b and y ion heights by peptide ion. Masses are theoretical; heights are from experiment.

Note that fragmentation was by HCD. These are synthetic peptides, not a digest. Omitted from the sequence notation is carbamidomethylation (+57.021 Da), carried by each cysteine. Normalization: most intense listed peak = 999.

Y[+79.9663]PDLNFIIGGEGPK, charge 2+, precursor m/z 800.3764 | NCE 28
147.113 20 y1
244.166 70 y2
301.187 240 y3
341.090 709 b2
430.230 50 y4
456.117 250 b3
487.251 100 y5
544.273 799 y6
569.201 250 b4
630.335 20 y12++
657.357 839 y7
678.862 390 y13++
683.244 290 b5
770.441 679 y8
830.312 250 b6
917.509 669 y9
943.396 180 b7
1031.552 999 y10
1056.480 100 b8
1144.636 310 y11
1259.663 270 y12

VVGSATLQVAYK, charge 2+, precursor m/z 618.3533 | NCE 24
147.113 40 y1
199.144 490 b2
256.166 70 b3
310.176 60 y2
343.198 50 b4
381.213 60 y3
414.235 40 b5
480.282 50 y4
515.282 10 b6
519.285 40 y10++
568.819 90 y11++
608.340 70 y5
628.366 10 b7
721.424 80 y6
756.425 20 b8
822.472 180 y7
855.493 10 b9
893.509 130 y8
926.531 20 b10
980.541 80 y9
1037.563 999 y10
1136.631 40 y11

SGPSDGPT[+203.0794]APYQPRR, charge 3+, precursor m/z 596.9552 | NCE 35
145.061 110 b2
175.119 500 y1
242.114 140 b3
329.146 70 b4
408.727 220 y6++
428.273 170 y3
444.173 90 b5
444.246 130 y7++
501.194 20 b6
556.331 40 y4
596.309 20 y8++
644.836 50 y9++
673.347 999 y10++
730.860 140 y11++
774.376 240 y12++
816.448 330 y6
822.902 100 y13++
887.485 70 y7
1345.686 20 y10

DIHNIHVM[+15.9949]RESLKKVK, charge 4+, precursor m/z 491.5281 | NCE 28
147.113 67 y1
229.118 67 b2
366.177 67 b3
533.312 200 y13+++
578.998 999 y14+++
606.333 67 b15+++
617.371 67 y10++

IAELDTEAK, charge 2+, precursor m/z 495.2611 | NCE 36
147.113 609 y1
185.128 779 b2
218.150 579 y2
314.171 200 b3
347.193 190 y3
448.240 559 y4
542.282 30 b5
563.267 410 y5
676.351 539 y6
805.394 779 y7
876.431 999 y8

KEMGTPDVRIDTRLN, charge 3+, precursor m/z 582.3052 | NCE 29
133.061 105 y1
258.145 18 b2
389.185 18 b3
493.791 999 y8++
503.294 158 y4
547.254 35 b5
599.831 53 y10++
618.321 18 y5
621.811 53 b11++
678.865 140 y12++
744.385 386 y13++
759.334 228 b7
808.907 403 y14++

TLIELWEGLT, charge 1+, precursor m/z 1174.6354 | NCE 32
120.066 20 y1
215.139 739 b2
233.150 30 y2
328.223 460 b3
419.214 30 y4
457.266 999 b4
570.350 250 b5
605.293 40 y5
756.429 160 b6
885.472 130 b7
942.493 90 b8
1055.577 20 b9

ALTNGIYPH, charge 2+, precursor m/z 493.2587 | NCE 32
156.077 410 y1
185.128 290 b2
253.130 999 y2
286.176 60 b3
401.198 20 y7++
416.193 320 y3
457.241 20 b5
529.277 40 y4
586.298 230 y5
700.341 160 y6
801.389 270 y7

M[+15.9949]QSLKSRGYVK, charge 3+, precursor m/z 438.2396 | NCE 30
147.113 490 y1
246.181 60 y2
276.101 130 b2
355.203 300 y6++
363.133 30 b3
419.251 160 y7++
466.266 60 y4
475.793 170 y8++
519.309 999 y9++
534.269 110 b9++
583.338 220 y10++
583.803 110 b10++
709.399 80 y6
837.494 60 y7

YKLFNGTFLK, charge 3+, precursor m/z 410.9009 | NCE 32
147.113 999 y1
204.136 70 y3++
254.660 30 y4++
260.197 829 y2
292.166 320 b2
405.250 270 b3
407.265 699 y3
508.313 200 y4
534.316 80 y9++
552.318 130 b4
565.334 589 y5
679.377 140 y6
723.382 20 b6
826.446 130 y7
939.530 60 y8